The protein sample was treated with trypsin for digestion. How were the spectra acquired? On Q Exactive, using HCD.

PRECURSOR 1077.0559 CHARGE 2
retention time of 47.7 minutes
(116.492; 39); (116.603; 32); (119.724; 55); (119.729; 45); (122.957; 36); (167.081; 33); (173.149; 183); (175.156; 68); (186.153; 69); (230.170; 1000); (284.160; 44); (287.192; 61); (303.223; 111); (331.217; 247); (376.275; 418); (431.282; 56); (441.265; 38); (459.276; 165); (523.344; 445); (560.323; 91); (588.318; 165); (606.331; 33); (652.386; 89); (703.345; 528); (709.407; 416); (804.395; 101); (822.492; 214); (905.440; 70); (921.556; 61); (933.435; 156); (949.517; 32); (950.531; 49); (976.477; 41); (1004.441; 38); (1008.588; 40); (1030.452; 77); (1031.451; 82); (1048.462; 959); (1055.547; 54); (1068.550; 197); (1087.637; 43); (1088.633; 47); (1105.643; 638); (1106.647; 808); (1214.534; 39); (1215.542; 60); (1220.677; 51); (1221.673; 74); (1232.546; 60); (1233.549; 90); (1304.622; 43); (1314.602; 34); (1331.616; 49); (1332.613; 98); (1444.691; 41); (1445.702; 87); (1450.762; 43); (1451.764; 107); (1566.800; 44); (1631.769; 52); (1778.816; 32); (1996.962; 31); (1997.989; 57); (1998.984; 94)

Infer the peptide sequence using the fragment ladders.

The precursor appears at m/z 1077.0559 with charge 2+; its neutral mass is 2152.097 Da.

Series: y; read from: C-terminus; start: water plus a proton (19.018):
y1 376.275: +357.257 = K(+229.16)
y2 523.344: +147.069 = F
y3 652.386: +129.042 = E
y4 709.407: +57.021 = G
y5 822.492: +113.085 = L/I
y6 921.556: +99.064 = V
y7 1008.588: +87.032 = S
y8 1105.643: +97.055 = P
y9 1220.677: +115.034 = D
y11 1450.762: +230.085 = a gap that may be E + T (this step gives no order)
Final y -> MH+: 702.34 = an unresolved gap

b ladder from the N-terminus, baseline proton = 1.007:
b1 331.217: +330.210 = T with the terminal +229.16
b2 459.276: +128.059 = Q
b3 588.318: +129.042 = E
b4 703.345: +115.027 = D
b5 804.395: +101.050 = T
b6 933.435: +129.040 = E
b7 1048.462: +115.027 = D
b9 1232.546: +184.084 = a gap that may be P + S (this step gives no order)
b10 1331.616: +99.070 = V
b11 1444.691: +113.075 = L/I

This spectrum was matched to [+229.1629]-TQEDTEDPSVIGEFK[+229.1629], which has a computed mass of 2152.094 Da. Caveat: nothing in these steps tells L from I.

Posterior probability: 0.99
Peaks accounted for: whole tag 230.17; int(PSV) 284.16; a1 303.22; b1 331.22; y1 376.28; a2 431.28; b2-H2O 441.27; b2 459.28; y2 523.34; a3 560.32; b3 588.32; y3 652.39; b4 703.35; y4 709.41; b5 804.40; y5 822.49; a6 905.44; y6 921.56; b6 933.44; y7 1008.59; b7-H2O 1030.45; b7-H2O 13C 1031.45; b7 1048.46; precursor-NH3^2 1068.55; y8-H2O 1087.64; y8-H2O 13C 1088.63; y8 1105.64; y8 13C 1106.65; b9-H2O 1214.53; y9 1220.68; y9 13C 1221.67; b9 1232.55; b9 13C 1233.55; b10 1331.62; b11 1444.69; y11 1450.76